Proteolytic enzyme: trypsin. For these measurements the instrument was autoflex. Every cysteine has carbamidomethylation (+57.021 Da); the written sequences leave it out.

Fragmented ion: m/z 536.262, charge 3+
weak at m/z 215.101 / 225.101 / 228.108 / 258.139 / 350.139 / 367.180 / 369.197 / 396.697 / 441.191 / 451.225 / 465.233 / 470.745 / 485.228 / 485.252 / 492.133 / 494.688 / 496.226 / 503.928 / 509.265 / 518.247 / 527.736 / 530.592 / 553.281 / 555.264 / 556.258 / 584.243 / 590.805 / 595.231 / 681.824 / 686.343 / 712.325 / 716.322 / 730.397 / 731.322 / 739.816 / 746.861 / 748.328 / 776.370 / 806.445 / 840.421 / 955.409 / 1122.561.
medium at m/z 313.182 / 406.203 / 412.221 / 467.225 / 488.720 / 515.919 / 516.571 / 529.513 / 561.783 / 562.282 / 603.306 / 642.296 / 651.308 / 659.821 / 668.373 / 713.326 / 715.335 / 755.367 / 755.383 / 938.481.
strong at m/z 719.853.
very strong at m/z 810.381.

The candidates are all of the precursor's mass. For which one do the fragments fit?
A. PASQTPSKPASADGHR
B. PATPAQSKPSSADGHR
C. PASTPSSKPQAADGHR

The answer is PASQTPSKPASADGHR, option A. Match counts for b and y ions: 12 for A, 6 for B and 5 for C.

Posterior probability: 99%
Fragment assignments:
369.197,y_3
396.697,y_8-H2O++
451.225,y_13+++
467.225,b_5-H2O
485.228,b_5
530.592,prec-NH3+++
553.281,b_12-H2O++
555.264,y_5
561.783,y_11++
562.282,b_12++
603.306,y_12-H2O++
642.296,y_6
651.308,b_7-H2O
713.326,y_7
719.853,y_14++
746.861,y_15-NH3++
755.367,y_15++
810.381,y_8
938.481,y_9
1122.561,y_11